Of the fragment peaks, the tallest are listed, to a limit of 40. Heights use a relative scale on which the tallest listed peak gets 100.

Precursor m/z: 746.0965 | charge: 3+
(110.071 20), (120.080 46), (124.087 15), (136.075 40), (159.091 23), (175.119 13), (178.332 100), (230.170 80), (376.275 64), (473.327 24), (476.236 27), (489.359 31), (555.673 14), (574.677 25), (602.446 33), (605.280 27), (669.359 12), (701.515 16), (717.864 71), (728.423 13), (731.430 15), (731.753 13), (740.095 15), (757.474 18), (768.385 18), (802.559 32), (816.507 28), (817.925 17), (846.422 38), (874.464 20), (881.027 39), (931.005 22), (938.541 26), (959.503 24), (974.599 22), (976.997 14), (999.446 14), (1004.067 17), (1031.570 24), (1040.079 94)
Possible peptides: {"[+229.1629]-MDELQLFRGDTVLLK[+229.1629]": "very strong, 99%"}
Calculated monoisotopic mass: 2235.2703 Da; Organism: Homo sapiens; Measured neutral mass: 2235.268 Da; Residues the ladder does not order: L4-Q5, F7-R8, G9-D10
Labelled peaks:
m/z 376.275: y1
m/z 489.359: y2
m/z 602.446: y3
m/z 701.515: y4
m/z 802.559: y5
m/z 974.599: y7
m/z 816.507: y12++
m/z 881.027: y13++
m/z 938.541: y14++
m/z 476.236: b2
m/z 605.280: b3
m/z 846.422: b5
m/z 959.503: b6
m/z 717.864: b10++
m/z 768.385: b11++
m/z 817.925: b12++
m/z 874.464: b13++
m/z 931.005: b14++
m/z 740.095: prec-H2O+++
m/z 120.080: immonium F
m/z 230.170: whole tag

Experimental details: Species sampled: Homo sapiens. The sample: material: cultured cells. Cleaved with trypsin. For these measurements the instrument was Orbitrap Fusion Lumos and fragmentation was done by HCD.